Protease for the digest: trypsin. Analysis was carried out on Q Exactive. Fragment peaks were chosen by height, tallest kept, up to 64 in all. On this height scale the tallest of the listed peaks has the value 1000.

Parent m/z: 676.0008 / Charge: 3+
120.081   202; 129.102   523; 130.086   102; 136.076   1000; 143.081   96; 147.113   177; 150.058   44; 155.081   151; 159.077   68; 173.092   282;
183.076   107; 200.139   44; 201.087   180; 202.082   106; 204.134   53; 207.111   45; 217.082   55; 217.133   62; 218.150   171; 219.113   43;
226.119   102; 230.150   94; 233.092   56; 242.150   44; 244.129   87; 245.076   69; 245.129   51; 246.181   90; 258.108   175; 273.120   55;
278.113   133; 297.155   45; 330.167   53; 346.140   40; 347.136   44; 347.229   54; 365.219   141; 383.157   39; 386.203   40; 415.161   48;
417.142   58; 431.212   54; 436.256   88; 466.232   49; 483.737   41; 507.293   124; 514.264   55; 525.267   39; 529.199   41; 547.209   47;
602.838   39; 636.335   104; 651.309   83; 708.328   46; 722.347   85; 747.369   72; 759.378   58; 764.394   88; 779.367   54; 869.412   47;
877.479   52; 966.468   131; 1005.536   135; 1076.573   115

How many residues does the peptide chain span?
It has 20 residues.

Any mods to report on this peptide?
The answer is no.

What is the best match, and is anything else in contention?
EAYNSAADKAGALQEAAFAK
Confidence: firm
Not ruled out: none close

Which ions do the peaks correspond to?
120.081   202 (imm(F)); 129.102   523 (y1-H2O); 130.086   102 (y1-NH3); 136.076   1000 (imm(Y)); 143.081   96 (int(AA)); 147.113   177 (y1); 150.058   44 (?); 155.081   151 (?); 159.077   68 (int(SA)); 173.092   282 (a2);
183.076   107 (b2-H2O); 200.139   44 (y2-H2O); 201.087   180 (b2); 202.082   106 (int(NS)); 204.134   53 (?); 207.111   45 (?); 217.082   55 (?); 217.133   62 (?); 218.150   171 (y2); 219.113   43 (int(AF));
226.119   102 (?); 230.150   94 (?); 233.092   56 (?); 242.150   44 (int(LQ)); 244.129   87 (int(DK)); 245.076   69 (?); 245.129   51 (?); 246.181   90 (?); 258.108   175 (int(QE)); 273.120   55 (int(NSA));
278.113   133 (int(YN)); 297.155   45 (?); 330.167   53 (?); 346.140   40 (b3-H2O); 347.136   44 (?); 347.229   54 (?); 365.219   141 (y3); 383.157   39 (?); 386.203   40 (int(AADK)); 415.161   48 (?);
417.142   58 (?); 431.212   54 (?); 436.256   88 (y4); 466.232   49 (?); 483.737   41 (?); 507.293   124 (y5); 514.264   55 (?); 525.267   39 (?); 529.199   41 (?); 547.209   47 (?);
602.838   39 (y12²⁺); 636.335   104 (y6); 651.309   83 (?); 708.328   46 (?); 722.347   85 (?); 747.369   72 (y7-NH3); 759.378   58 (?); 764.394   88 (y7); 779.367   54 (?); 869.412   47 (?);
877.479   52 (y8); 966.468   131 (?); 1005.536   135 (y10); 1076.573   115 (y11)

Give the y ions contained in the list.
y1, y2, y3, y4, y5, y6, y7, y8, y10, y11 and y12.

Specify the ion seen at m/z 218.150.
mz=218.150; ion=y2; description=the last 2 residues (AK), charge 1+

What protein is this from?
Uncharacterized protein (TDE_2293, Q73KC5), residues 218 to 237.